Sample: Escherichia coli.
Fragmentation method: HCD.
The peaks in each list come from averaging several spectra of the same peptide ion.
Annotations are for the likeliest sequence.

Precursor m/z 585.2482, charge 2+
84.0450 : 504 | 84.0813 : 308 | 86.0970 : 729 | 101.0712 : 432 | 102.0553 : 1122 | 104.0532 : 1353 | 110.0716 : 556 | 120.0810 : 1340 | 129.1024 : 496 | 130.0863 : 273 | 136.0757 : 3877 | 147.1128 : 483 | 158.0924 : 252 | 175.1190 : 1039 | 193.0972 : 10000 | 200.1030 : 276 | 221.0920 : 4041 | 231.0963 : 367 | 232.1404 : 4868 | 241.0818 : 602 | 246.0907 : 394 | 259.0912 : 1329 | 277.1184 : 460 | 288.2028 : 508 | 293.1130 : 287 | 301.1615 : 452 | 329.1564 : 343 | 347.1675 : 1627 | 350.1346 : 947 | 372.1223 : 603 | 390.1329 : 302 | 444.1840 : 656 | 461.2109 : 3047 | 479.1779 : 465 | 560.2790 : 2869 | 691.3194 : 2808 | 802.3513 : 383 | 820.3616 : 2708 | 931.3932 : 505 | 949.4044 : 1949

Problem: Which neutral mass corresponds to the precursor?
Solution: 1168.482 Da, i.e. (m/z − 1.00728) × 2.

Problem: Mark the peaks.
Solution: y1 = 175.1190 | y2 = 232.1404 | y3 = 347.1675 | y4 = 461.2109 | y5 = 560.2790 | y6 = 691.3194 | y7 = 820.3616 | y8 = 949.4044 | b2 = 221.0920 | b3 = 350.1346 | b4 = 479.1779 | y1-NH3 = 158.0924 | y3-H2O = 329.1564 | y4-NH3 = 444.1840 | y7-H2O = 802.3513 | y8-H2O = 931.3932 | a2 = 193.0972 | internal EE-CO = 231.0963 | internal EE-H2O = 241.0818 | internal EE = 259.0912 | internal YE = 293.1130 | internal EEM-H2O = 372.1223 | internal EEM = 390.1329 | imm E-H2O = 84.0450 | imm E = 102.0553 | imm M = 104.0532 | imm Y = 136.0757

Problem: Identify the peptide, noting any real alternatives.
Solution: GYEEMVNN(deam)GR
Certainty: very strong

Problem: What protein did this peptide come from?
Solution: Protein GlcG (glcG, P0AEQ1), residues 74 to 83.

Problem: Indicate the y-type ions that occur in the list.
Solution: y1, y2, y3, y4, y5, y6, y7 and y8.

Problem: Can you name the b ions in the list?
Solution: b2, b3 and b4.